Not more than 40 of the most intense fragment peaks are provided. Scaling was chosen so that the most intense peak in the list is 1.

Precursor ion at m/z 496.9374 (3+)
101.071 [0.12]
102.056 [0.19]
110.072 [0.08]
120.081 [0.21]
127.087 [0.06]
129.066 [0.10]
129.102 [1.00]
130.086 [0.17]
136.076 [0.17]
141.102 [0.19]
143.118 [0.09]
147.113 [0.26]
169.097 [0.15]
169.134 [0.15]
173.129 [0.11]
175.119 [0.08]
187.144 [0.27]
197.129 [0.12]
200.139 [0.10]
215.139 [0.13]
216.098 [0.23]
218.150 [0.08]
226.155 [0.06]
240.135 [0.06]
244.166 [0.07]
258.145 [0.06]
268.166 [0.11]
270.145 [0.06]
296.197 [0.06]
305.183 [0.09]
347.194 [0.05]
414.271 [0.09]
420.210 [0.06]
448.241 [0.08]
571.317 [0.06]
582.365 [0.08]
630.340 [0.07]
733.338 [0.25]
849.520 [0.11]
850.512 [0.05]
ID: TNVTLVKPTDN[+0.9840]SAK (0.90)
Formula: C63H109N17O24; Calculated mass: 1487.7831 Da; Precursor mass error: +4.9 ppm; Explained intensity: 41%; Bonds covered: 6 of 13; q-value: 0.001; Neutral mass: 1487.790 Da; Stretches of unproven order: T1-N2, V3-K7, P8-D10
Peaks accounted for:
101.071 [0.12] "unknown"
102.056 [0.19] "unknown"
110.072 [0.08] "unknown"
120.081 [0.21] "unknown"
127.087 [0.06] "unknown"
129.066 [0.10] "unknown"
129.102 [1.00] "y1-H2O"
130.086 [0.17] "y1-NH3"
136.076 [0.17] "unknown"
141.102 [0.19] "unknown"
143.118 [0.09] "unknown"
147.113 [0.26] "y1"
169.097 [0.15] "unknown"
169.134 [0.15] "unknown"
173.129 [0.11] "unknown"
175.119 [0.08] "unknown"
187.144 [0.27] "unknown"
197.129 [0.12] "unknown"
200.139 [0.10] "y2-H2O"
215.139 [0.13] "unknown"
216.098 [0.23] "b2"
218.150 [0.08] "y2"
226.155 [0.06] "unknown"
240.135 [0.06] "unknown"
244.166 [0.07] "unknown"
258.145 [0.06] "unknown"
268.166 [0.11] "unknown"
270.145 [0.06] "unknown"
296.197 [0.06] "unknown"
305.183 [0.09] "y3"
347.194 [0.05] "unknown"
414.271 [0.09] "unknown"
420.210 [0.06] "y4"
448.241 [0.08] "unknown"
571.317 [0.06] "unknown"
582.365 [0.08] "unknown"
630.340 [0.07] "unknown"
733.338 [0.25] "y7"
849.520 [0.11] "unknown"
850.512 [0.05] "unknown"

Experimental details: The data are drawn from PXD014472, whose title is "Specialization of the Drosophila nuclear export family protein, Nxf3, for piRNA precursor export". The sample is from Drosophila melanogaster. Proteolysis was carried out with trypsin. The peptide ions were fragmented by HCD; the mass spectrometer was Q Exactive HF.